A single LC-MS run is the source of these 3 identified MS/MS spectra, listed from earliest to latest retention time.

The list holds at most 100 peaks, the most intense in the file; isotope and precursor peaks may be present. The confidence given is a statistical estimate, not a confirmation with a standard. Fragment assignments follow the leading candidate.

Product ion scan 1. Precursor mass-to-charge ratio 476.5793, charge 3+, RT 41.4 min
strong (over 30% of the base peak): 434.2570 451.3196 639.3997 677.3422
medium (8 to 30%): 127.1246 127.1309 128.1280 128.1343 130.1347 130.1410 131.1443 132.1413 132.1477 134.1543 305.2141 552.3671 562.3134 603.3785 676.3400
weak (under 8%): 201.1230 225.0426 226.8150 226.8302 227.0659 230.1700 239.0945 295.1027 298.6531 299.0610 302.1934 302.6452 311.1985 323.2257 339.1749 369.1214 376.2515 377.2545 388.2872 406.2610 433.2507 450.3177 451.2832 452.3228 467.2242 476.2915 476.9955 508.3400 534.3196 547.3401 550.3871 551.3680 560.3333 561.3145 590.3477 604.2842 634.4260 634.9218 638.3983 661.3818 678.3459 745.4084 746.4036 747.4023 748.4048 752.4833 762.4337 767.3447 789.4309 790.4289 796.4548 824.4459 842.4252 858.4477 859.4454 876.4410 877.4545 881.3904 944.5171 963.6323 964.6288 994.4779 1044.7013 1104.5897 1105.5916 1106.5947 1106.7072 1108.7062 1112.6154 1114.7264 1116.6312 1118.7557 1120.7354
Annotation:
* 467.22 = y3 +YER
* 604.28 = y4 +H
* 302.65 = y4(2+)
* 767.34 = y5 +Y
* 881.39 = y6 +N
* 994.48 = y7 +L
* 434.26 = b1 +[TMTpro]-E
* 547.34 = b2 +L
* 661.38 = b3 +N
* 824.45 = b4 +Y
* 406.26 = a1
* 796.45 = a4
* 305.21 = intact tag
* 127.12 = reporter
* 127.13 = reporter
* 128.13 = reporter
* 128.13 = reporter
* 130.13 = reporter
* 130.14 = reporter
* 131.14 = reporter
* 132.14 = reporter
* 132.15 = reporter
* 134.15 = reporter
Proposed sequence: [TMTpro]-ELNYHYER (90%)
Bonds covered: 5 of 7; Order taken from the database: Y6-R8
Likely also present: [TMTpro]-EQDISTK[TMTpro]/3 at m/z 476.94, with y1 451.32, y2 552.37, b2 562.31, y3 639.40, b3 677.34, y4 752.48, b4 790.43, b5 877.45

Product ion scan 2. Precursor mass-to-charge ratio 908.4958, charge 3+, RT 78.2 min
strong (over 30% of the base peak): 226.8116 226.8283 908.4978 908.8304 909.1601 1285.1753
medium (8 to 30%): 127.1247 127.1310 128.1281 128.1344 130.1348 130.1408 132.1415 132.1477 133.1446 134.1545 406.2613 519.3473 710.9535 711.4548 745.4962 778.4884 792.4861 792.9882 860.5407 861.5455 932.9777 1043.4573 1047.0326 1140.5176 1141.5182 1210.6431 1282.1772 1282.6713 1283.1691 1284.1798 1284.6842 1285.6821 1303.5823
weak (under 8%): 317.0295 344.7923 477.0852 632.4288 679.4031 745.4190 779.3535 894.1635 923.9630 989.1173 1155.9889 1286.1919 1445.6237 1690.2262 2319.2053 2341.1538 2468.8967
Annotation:
* 779.35 = y7
* 1043.46 = y9 +YT
* 1140.52 = y10 +P
* 1303.58 = y11 +Y
* 406.26 = b1 +[TMTpro]-T
* 519.35 = b2 +L
* 632.43 = b3 +L
* 860.54 = b5 +LD
* 710.95 = b7(2+) +QK[TMTpro]
* 792.49 = b8(2+) +Y
* 923.96 = y13-NH3(2+)
* 908.50 = prec(3+)
* 127.12 = reporter
* 127.13 = reporter
* 128.13 = reporter
* 128.13 = reporter
* 130.13 = reporter
* 130.14 = reporter
* 132.14 = reporter
* 132.15 = reporter
* 133.14 = reporter
* 134.15 = reporter
* 711.45 = b7(2+) isotope
* 792.99 = b8(2+) isotope
* 861.55 = b5 isotope
* 908.83 = prec(3+) isotope
* 909.16 = prec(3+) 2nd isotope
* 1141.52 = y10 isotope
Proposed sequence: [TMTpro]-TLLLDQK[TMTpro]YPYTSMGPMTR (90%)
Bonds covered: 8 of 17; Order taken from the database: L4-D5, Q6-K7, Y10-T11, S12-R18

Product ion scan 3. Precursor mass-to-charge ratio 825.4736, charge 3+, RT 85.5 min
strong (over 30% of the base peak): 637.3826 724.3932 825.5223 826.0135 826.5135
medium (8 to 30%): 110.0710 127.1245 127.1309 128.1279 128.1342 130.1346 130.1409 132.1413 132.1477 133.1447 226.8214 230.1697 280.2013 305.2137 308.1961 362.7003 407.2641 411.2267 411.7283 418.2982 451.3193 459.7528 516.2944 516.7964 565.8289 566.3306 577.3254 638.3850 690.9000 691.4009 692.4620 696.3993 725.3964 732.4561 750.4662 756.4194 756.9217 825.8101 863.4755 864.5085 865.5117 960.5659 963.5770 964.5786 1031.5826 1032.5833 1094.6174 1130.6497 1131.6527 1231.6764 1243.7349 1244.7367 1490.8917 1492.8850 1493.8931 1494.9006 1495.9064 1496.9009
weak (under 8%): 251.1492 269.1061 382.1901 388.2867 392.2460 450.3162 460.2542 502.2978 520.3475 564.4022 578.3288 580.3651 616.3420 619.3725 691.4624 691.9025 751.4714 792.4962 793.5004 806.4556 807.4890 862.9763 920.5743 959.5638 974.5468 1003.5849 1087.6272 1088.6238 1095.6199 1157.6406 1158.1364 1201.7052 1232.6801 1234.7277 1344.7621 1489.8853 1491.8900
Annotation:
* 451.32 = y1 +K[TMTpro]
* 580.37 = y2 +E
* 637.38 = y3 +G
* 750.47 = y4 +I
* 864.51 = y5 +N
* 963.58 = y6 +V
* 1094.62 = y7 +M
* 1231.68 = y8 +H
* 616.34 = y8(2+)
* 1344.76 = y9 +I
* 392.25 = b1 +[TMTpro]-S
* 577.33 = b3 +GQ
* 724.39 = b4 +F
* 1031.58 = b7 +PPI
* 1130.65 = b8 +V
* 1243.73 = b9 +I
* 690.90 = b10(2+) +H
* 756.42 = b11(2+) +M
* 862.98 = b13(2+) +VN
* 619.37 = y3-H2O
* 732.46 = y4-H2O
* 696.40 = a4
* 1003.58 = a7
* 251.15 = internal-IH
* 269.11 = internal-HM
* 308.20 = internal-PPI
* 382.19 = internal-IHM
* 407.26 = internal-PPIV
* 520.35 = internal-PPIVI
* 110.07 = imm H
* 305.21 = intact tag
* 127.12 = reporter
* 127.13 = reporter
* 128.13 = reporter
* 128.13 = reporter
* 130.13 = reporter
* 130.14 = reporter
* 132.14 = reporter
* 132.15 = reporter
* 133.14 = reporter
* 578.33 = b3 isotope
* 638.39 = y3 isotope
* 691.40 = b10(2+) isotope
* 691.90 = b10(2+) 2nd isotope
* 725.40 = b4 isotope
* 751.47 = y4 isotope
* 756.92 = b11(2+) isotope
* 863.48 = b13(2+) isotope
* 865.51 = y5 isotope
* 964.58 = y6 isotope
* 1032.58 = b7 isotope
* 1095.62 = y7 isotope
* 1131.65 = b8 isotope
* 1232.68 = y8 isotope
* 1244.74 = b9 isotope
Proposed sequence: [TMTpro]-SGQFPPIVIHMVNIGEK[TMTpro] (99%)
Bonds covered: 13 of 16; Order taken from the database: G2-Q3, P5-I7

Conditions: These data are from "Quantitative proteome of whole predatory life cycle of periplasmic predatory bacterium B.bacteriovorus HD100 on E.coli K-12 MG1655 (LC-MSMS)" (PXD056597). Sample species: Bdellovibrio bacteriovorus HD100. Digestion: trypsin. The peptides were measured on Orbitrap Fusion Lumos.